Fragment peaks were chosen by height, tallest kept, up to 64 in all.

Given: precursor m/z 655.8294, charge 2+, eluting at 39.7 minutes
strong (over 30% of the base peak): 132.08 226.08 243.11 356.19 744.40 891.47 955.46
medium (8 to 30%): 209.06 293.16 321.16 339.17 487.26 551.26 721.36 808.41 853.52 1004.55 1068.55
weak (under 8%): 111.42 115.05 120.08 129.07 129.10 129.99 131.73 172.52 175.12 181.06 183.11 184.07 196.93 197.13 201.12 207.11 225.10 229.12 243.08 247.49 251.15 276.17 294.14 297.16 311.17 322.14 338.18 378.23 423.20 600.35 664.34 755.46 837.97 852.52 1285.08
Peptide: NQIFSGIQM[Oxidation]TR
Confidence: 99%
Modified residues: oxidation on M9; Molecular formula: C55H91N17O18S; Precursor mass error: -0.5 ppm; Share of listed intensity explained: 74%; Organism: Homo sapiens; Observed mass: 1309.644 Da
Peaks accounted for: 120.08 [Imm-F] | 175.12 [y1] | 225.10 [b2-H2O] | 226.08 [b2-NH3] | 243.11 [b2] | 276.17 [y2] | 338.18 [b3-H2O] | 339.17 [b3-NH3] | 356.19 [b3] | 423.20 [y3] | 487.26 [y4-CH4SO] | 551.26 [y4] | 600.35 [y5-CH4SO] | 664.34 [y5] | 721.36 [y6] | 744.40 [y7-CH4SO] | 808.41 [y7] | 891.47 [y8-CH4SO] | 955.46 [y8] | 1004.55 [y9-CH4SO] | 1068.55 [y9]

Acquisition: Species of origin: Homo sapiens. Proteolysis: trypsin. Precursors were fragmented using HCD.